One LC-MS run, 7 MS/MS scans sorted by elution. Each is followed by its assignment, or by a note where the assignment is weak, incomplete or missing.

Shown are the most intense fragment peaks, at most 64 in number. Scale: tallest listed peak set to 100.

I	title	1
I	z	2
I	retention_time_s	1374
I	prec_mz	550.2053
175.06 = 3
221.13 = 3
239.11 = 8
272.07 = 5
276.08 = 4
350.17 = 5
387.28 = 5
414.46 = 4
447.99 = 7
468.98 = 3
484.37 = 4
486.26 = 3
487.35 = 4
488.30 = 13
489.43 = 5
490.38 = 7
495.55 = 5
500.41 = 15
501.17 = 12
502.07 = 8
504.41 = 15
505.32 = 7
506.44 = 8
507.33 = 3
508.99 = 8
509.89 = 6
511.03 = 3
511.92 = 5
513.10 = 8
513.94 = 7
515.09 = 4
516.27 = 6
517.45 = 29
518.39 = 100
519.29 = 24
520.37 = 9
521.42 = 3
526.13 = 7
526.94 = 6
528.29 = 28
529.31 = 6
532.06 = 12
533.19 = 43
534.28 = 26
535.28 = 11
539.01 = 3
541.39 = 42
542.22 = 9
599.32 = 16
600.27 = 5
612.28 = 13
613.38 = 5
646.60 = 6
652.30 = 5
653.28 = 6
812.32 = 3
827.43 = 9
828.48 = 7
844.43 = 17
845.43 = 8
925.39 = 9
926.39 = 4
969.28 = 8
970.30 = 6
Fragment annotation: none made
ID: no peptide assigned

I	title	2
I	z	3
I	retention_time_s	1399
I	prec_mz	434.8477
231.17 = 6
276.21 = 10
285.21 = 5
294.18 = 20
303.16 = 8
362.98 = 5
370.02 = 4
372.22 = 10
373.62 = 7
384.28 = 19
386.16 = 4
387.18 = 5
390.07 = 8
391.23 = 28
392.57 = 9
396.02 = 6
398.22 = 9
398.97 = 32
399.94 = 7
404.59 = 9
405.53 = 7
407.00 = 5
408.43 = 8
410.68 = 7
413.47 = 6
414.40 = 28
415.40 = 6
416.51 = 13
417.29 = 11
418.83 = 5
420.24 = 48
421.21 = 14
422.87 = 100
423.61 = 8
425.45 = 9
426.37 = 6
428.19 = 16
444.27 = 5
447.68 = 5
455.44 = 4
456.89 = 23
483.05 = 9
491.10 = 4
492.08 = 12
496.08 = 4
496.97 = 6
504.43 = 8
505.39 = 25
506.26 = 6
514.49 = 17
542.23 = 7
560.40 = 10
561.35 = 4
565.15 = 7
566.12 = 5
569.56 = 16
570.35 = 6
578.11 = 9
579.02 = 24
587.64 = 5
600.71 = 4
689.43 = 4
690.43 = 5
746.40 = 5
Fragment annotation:
- y2, 294.18
- y4, 560.40
- y7²⁺, 456.89
- y8²⁺, 514.49
- b2, 276.21
- b3, 391.23
- b4, 504.43
- b9²⁺, 579.02
- b8²⁺ or y8-H2O²⁺, 505.39
ID: FKDLGEEHFK with an iron(III) ion in place of three protons (+52.911 Da); the site is not settled - 90%

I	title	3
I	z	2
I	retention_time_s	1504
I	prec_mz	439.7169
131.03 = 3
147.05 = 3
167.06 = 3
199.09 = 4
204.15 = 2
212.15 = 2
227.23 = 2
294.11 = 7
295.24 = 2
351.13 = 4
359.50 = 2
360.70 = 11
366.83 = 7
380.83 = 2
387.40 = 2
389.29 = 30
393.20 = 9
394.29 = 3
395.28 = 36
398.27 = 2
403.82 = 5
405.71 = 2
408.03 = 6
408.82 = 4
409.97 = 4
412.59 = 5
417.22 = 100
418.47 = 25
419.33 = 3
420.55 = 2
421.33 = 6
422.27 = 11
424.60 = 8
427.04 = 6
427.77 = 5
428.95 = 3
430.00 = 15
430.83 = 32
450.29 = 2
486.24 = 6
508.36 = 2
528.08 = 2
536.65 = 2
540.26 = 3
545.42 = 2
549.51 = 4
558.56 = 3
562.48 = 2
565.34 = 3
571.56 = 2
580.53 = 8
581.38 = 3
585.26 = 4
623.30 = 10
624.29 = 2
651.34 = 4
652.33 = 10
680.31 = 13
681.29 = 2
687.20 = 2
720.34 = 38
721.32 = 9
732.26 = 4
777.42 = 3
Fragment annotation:
- y1, 147.05
- y2, 294.11
- y3, 393.20
- y5, 623.30
- y6, 720.34
- y6²⁺, 360.70
- b4, 486.24
- b5, 585.26
- b6, 732.26
- a1, 131.03
- parent-H2O²⁺, 430.83
- y5+i, 624.29
- y6+i, 721.32
ID: (+57.02)-TPDDVFK - 45%; alternatively TPDD(+57.02)VFK - 15%; alternatively TPD(+57.02)DVFK - 15%; alternatively none of these - 25%

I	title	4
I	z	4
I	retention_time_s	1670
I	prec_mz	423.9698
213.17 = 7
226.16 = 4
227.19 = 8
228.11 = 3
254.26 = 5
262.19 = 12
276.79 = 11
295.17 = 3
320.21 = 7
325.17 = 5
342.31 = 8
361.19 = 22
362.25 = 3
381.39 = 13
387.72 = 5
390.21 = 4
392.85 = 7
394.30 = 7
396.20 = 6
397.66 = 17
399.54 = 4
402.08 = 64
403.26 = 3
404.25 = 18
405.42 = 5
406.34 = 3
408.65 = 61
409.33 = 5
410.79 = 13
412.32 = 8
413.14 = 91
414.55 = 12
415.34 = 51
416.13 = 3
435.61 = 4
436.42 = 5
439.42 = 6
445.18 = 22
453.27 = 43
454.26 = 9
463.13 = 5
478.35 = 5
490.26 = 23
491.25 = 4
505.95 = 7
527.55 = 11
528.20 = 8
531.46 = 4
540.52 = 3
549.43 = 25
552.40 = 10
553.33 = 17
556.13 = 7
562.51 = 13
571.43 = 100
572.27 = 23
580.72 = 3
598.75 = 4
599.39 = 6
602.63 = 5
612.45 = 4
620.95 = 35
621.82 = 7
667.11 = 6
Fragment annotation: none made
ID: no confident match

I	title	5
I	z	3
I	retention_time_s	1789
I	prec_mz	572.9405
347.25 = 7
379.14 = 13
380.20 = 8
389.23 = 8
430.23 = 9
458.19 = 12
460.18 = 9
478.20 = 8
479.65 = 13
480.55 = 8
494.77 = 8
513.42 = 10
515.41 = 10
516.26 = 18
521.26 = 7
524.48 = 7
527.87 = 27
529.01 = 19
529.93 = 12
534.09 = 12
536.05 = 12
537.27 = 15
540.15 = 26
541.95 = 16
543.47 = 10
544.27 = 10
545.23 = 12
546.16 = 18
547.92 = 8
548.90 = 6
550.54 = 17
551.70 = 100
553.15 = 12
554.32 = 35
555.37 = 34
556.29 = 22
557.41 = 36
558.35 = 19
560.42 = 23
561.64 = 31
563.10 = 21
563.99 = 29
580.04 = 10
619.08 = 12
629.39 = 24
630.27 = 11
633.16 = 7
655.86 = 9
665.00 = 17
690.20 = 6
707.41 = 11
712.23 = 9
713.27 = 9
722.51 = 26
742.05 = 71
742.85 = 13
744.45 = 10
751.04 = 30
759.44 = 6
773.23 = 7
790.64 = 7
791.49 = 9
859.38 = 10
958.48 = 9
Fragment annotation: none made
ID: unidentified

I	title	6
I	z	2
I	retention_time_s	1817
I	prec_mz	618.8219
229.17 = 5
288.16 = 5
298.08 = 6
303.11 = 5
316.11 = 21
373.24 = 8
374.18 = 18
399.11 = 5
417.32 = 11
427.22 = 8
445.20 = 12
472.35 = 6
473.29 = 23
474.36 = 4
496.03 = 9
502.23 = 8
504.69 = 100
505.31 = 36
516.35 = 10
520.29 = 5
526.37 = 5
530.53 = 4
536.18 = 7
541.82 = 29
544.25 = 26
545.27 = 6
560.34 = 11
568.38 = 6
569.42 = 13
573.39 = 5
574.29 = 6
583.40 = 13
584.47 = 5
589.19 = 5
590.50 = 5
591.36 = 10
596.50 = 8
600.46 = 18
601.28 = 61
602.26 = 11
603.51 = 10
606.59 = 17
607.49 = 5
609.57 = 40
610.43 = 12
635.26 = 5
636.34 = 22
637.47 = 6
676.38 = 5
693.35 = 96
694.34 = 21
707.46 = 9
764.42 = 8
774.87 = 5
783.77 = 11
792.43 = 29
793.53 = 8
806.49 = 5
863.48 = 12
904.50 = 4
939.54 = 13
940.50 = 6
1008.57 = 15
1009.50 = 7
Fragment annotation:
- y2, 303.11
- y3, 374.18
- y4, 473.29
- y5, 636.34
- y6, 693.35
- y7, 792.43
- y8, 939.54
- y9, 1008.57
- y9²⁺, 504.69
- y10²⁺, 569.42
- b2, 229.17
- b3, 298.08
- b4, 445.20
- b5, 544.25
- b6, 601.28
- b7, 764.42
- b8, 863.48
- y6-NH3, 676.38
- b4-H2O, 427.22
- b5-H2O, 526.37
- a6, 573.39
- parent-H2O²⁺, 609.57
- y4+i, 474.36
- b5+i, 545.27
- b6+i, 602.26
- y5+i, 637.47
- y6+i, 694.34
- y7+i, 793.53
- y8+i, 940.50
- y9+i, 1009.50
ID: VES(-18.01)FVGYVAQR - 85%; alternatively none of these - 15%

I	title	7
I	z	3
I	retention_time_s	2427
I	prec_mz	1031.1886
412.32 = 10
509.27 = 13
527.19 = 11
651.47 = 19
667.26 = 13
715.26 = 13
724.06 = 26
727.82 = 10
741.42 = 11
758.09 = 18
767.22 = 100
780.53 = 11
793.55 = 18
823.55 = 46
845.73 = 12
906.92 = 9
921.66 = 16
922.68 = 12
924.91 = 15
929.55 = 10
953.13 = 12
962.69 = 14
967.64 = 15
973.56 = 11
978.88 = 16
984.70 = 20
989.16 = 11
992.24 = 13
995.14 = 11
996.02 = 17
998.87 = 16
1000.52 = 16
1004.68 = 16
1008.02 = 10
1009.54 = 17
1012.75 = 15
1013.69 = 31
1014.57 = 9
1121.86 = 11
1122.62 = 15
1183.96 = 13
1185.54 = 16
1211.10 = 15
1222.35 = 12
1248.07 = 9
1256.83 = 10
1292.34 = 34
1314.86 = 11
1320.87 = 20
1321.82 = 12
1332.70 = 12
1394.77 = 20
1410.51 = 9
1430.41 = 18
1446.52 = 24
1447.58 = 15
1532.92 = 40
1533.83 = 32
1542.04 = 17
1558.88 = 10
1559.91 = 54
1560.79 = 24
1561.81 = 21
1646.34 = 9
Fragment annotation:
- y5, 509.27
- y7, 651.47
- y9, 793.55
- y10, 921.66
- y12, 1121.86
- y16, 1532.92
- y16²⁺, 767.22
- y17²⁺, 823.55
- y24²⁺, 1183.96
- y27²⁺, 1332.70
- b16, 1559.91
- b16²⁺, 780.53
- b26²⁺, 1256.83
- b27²⁺, 1292.34
- y14 or b28²⁺, 1320.87
- y10+i, 922.68
- y16+i, 1533.83
- b16+i, 1560.79
ID: GLGEAQLGNSSGN(+0.98)FLLPDAQSIQAAAAGFASK - 50%; alternatively GLGEAQLGN(+0.98)SSGNFLLPDAQSIQAAAAGFASK - 20%; alternatively GLGEAQ(+0.98)LGNSSGNFLLPDAQSIQAAAAGFASK - 10%; alternatively none of these - 20%

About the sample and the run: The sample comes from Mycobacterium tuberculosis variant bovis BCG. Sample conditions: strain: BCG; material: membrane vesicles; extract: SDS-PAGE in-gel tryptic digest. Proteins were cut into peptides with trypsin. Instrument of acquisition: LTQ Orbitrap Velos Pro. Fragment m/z values are accurate only to about 0.5.